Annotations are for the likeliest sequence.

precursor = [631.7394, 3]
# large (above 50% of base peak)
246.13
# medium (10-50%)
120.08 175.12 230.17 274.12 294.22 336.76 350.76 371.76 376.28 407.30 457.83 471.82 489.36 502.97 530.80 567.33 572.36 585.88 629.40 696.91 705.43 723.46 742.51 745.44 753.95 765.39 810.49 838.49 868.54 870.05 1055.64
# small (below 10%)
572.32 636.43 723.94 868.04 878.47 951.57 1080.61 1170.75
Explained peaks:
ion	m/z
b6^2	585.88
b4^2	471.82
tag ion	230.17
y4	723.46
y1	376.28
y2	489.36
b7^2	629.40
b3^2	407.30
b2^2	350.76
y5	838.49
Imm-F	120.08
b1^2	294.22
y6	951.57
y3	636.43
y7	1080.61
b6	1170.75
Candidate peptides:
#1 (tmt)-K(tmt)LLELDSFLK(tmt) (prob. 0.99)
PTMs: a TMT 6/10/11-plex tag on the N-terminus, a TMT 6/10/11-plex tag on K1 and a TMT 6/10/11-plex tag on K10; Bonds covered: 9 of 9; Observed mass: 1892.196 Da; Stretches of unproven order: none

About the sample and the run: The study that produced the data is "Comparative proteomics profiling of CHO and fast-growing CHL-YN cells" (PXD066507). Species: Cricetulus griseus. The sample: tmt channels: CHO-K1-IgG cells, CHL-YN-IgG cells, lung tissue (triplicates); fraction: 24. The protein sample was treated with trypsin for digestion. The spectra come from Orbitrap Fusion Lumos, and fragmentation was by HCD.